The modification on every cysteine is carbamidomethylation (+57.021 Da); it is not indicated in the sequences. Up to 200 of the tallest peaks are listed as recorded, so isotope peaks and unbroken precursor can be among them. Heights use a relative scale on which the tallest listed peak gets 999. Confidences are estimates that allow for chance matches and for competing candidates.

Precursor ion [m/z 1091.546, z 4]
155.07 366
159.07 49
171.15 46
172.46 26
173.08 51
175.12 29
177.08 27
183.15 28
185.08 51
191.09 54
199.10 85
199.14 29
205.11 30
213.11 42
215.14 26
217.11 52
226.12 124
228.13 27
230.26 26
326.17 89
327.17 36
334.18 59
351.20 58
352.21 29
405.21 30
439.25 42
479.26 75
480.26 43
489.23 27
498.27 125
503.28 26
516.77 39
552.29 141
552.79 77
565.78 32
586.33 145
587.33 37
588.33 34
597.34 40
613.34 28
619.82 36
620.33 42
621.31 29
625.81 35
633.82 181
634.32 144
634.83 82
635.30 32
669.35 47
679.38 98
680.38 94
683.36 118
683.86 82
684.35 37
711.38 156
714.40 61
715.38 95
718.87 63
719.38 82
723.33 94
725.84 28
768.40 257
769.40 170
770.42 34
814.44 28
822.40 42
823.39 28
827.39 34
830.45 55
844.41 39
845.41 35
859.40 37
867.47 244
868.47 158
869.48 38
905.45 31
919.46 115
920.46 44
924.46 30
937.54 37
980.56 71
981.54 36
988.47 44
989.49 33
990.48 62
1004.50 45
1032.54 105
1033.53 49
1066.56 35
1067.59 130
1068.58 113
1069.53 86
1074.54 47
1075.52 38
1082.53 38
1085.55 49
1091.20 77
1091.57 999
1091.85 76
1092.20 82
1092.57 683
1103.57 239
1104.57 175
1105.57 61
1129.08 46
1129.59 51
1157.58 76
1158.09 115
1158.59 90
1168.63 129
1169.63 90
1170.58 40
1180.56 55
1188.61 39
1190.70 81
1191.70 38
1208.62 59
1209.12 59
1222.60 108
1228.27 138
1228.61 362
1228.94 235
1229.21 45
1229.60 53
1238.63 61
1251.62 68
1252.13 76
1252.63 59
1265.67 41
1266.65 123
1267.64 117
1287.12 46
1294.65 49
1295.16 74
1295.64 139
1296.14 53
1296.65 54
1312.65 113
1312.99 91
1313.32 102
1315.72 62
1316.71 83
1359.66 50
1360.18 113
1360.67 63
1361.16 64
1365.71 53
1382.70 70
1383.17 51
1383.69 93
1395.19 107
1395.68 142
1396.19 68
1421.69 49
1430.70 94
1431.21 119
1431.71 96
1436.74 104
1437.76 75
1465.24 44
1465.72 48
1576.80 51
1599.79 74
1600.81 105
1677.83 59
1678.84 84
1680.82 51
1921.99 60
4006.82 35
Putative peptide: VVGEKDQYIAYVAYPLDLFEEGSVTNM[+15.9949]FTSIVGNVFGFK
Est. probability: 99%
Next best: -
Molecular formula: C203H300N44O61S; Explained intensity: 36%; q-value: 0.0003; Measured neutral mass: 4362.155 Da
Peaks accounted for:
y3: 351.20
y4: 498.27
y5: 597.34
y6: 711.38
y7: 768.40
y8: 867.47
y9: 980.56
y10: 1067.59
y11: 1168.63
y12: 1315.72
y14: 1576.80
y15: 1677.83
y25^2: 1382.70
b2: 199.14
b8: 919.46
b9: 1032.54
b9^2: 516.77
b10: 1103.57
b10^2: 552.29
b11: 1266.65
b11^2: 633.82
b12: 1365.71
b12^2: 683.36
b13: 1436.74
b13^2: 718.87
b14: 1599.79
b20^2: 1157.58
y3-NH3: 334.18
y4-H2O: 480.26
b10-H2O: 1085.55
b15-H2O: 1678.84
a2: 171.15
int(PLD): 326.17
int(QYI): 405.21
int(PLDL): 439.25
y3+i: 352.21
b10^2+i: 552.79
b11^2+i: 634.32
b11^2+2i: 634.83
b12^2+i: 683.86
b12^2+2i: 684.35
b13^2+i: 719.38
y7+i: 769.40
y8+i: 868.47
y8+2i: 869.48
b8+i: 920.46
b10+i: 1104.57
b10+2i: 1105.57
b20^2+i: 1158.09
b20^2+2i: 1158.59
y11+i: 1169.63
b11+i: 1267.64
b13+i: 1437.76
b14+i: 1600.81

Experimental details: In terms of species, the sample is from Nicotiana benthamiana. Sample details: material: leaf; treatment: vehicle (DMSO). The proteins underwent trypsin digestion. Tandem mass spectra were obtained on Q Exactive by means of HCD fragmentation.